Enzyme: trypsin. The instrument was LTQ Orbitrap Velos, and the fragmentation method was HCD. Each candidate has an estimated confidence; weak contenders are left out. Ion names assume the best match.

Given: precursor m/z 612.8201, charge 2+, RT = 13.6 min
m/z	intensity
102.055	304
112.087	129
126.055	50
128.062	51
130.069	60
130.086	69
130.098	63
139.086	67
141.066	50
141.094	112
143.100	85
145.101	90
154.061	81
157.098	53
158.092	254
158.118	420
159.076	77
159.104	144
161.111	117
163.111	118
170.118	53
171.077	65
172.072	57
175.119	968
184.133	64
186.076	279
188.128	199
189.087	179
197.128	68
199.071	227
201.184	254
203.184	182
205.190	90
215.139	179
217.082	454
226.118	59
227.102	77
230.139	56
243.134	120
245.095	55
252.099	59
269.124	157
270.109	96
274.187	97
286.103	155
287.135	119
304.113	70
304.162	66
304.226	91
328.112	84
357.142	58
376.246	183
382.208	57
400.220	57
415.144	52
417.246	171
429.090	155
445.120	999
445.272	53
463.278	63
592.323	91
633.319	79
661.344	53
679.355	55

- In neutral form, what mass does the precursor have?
  Using (m/z − 1.00728) × 2, the mass is 1223.626 Da.

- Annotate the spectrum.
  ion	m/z
y1 +R	175.119
y2 +E	304.162
y3 +L	417.246
y5 +SE	633.319
b1 +(itraq8)-A	376.246
b2 +S	463.278
b3 +E	592.323
b4 +S	679.355
y1-17	158.092
y2-17	287.135
y3-17	400.220
b2-18	445.272
b4-18	661.344
internal-SES-18	286.103
internal-SES	304.113
imm. E	102.055
imm. R-17	112.087

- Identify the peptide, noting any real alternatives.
  (itraq8)-ASESELER, confident

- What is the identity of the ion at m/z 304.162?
  mz=304.162; ion=y2; description=the last 2 residues (ER), charge 1+